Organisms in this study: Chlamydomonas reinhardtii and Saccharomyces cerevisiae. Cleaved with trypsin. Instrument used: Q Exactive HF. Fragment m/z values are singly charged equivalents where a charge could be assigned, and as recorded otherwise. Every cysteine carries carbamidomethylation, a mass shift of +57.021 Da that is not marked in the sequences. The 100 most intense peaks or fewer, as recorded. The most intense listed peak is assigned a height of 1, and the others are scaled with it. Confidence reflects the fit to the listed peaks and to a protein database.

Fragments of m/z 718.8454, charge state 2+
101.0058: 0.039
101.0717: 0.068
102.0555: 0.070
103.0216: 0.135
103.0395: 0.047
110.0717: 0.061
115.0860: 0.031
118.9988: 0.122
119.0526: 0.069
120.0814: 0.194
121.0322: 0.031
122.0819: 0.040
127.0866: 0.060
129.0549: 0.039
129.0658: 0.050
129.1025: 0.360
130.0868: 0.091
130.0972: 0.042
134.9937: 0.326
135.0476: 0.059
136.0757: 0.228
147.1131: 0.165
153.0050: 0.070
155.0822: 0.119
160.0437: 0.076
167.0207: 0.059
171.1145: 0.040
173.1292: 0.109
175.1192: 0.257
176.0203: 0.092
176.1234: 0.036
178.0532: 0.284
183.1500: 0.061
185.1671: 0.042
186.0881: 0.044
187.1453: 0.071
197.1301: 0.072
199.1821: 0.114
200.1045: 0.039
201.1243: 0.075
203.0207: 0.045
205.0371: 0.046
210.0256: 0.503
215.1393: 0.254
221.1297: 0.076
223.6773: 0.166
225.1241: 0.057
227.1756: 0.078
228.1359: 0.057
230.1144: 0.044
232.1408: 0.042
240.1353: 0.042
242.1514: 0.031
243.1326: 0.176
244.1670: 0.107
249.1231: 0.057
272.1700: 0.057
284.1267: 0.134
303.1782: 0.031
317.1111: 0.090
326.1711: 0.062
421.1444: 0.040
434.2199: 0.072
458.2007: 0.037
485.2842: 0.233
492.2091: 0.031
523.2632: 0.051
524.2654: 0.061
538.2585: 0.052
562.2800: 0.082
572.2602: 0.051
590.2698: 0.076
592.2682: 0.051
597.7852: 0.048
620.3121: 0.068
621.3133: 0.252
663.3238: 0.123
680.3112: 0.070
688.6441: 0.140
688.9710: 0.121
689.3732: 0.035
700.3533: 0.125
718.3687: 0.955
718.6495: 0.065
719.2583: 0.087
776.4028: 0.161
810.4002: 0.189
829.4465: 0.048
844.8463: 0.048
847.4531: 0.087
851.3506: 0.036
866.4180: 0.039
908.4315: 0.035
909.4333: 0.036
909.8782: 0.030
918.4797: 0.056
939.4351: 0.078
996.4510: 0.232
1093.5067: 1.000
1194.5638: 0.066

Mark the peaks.
1093.5067 → y10+
175.1192 → y1+
215.1393 → a2+
996.4510 → y9+
120.0814 → Imm-F
810.4002 → y7+
243.1326 → b2+
284.1267 → internal PGE
663.3238 → y6+
562.2800 → y5+
939.4351 → y8+
434.2199 → y4+
102.0555 → a1+
101.0717 → Imm-Q
1194.5638 → y11+
326.1711 → b3-H2O+
225.1241 → b2-H2O+
538.2585 → y10-H2O++
597.7852 → y11++
232.1408 → y2+
176.1234 → y1+ 13C
303.1782 → y3+

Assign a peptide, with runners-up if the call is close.
ELTPGEFTQMAGR (confidence 0.99)

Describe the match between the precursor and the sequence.
Calc. m/z 718.8456, error -0.2 ppm.

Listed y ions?
y1, y2, y3, y4, y5, y6, y7, y8, y9, y10 and y11.

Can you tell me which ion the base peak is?
The peak at m/z 1093.5067 is y10+: the last 10 residues (PGEFTQMAGR), charge 1+.